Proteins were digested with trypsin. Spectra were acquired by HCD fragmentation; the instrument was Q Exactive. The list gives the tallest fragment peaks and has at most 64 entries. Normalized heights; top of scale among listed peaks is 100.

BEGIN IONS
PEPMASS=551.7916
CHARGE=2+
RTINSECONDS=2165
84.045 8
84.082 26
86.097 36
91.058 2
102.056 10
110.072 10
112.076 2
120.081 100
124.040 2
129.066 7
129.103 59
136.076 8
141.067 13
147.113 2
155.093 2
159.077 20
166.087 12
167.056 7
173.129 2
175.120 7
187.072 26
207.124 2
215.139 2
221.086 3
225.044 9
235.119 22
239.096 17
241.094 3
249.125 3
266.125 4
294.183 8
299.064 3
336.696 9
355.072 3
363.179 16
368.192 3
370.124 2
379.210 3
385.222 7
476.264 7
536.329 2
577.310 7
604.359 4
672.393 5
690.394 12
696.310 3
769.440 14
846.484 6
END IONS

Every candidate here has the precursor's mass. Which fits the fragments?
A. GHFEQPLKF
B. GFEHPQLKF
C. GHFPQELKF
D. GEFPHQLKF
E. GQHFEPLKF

D, sequence GEFPHQLKF. Series b and y, matched ions: 3 for A, 5 for B, 3 for C, 8 for D and 3 for E.

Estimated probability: 98%
Matched peaks: [(120.081, "imm(F)"), (86.097, "imm(L/I)"), (187.072, "b2"), (84.082, "imm(K-NH3)"), (235.119, "int PH"), (159.077, "a2"), (363.179, "int PHQ"), (769.440, "y6"), (166.087, "y1"), (110.072, "imm(H)"), (102.056, "imm(E)"), (336.696, "y5²⁺"), (294.183, "y2"), (84.045, "imm(E-H2O)"), (476.264, "int PHQL"), (385.222, "y6²⁺"), (672.393, "y5"), (266.125, "int HQ"), (604.359, "int PHQLK"), (379.210, "int HQL"), (696.310, "b6"), (207.124, "int PH-CO")]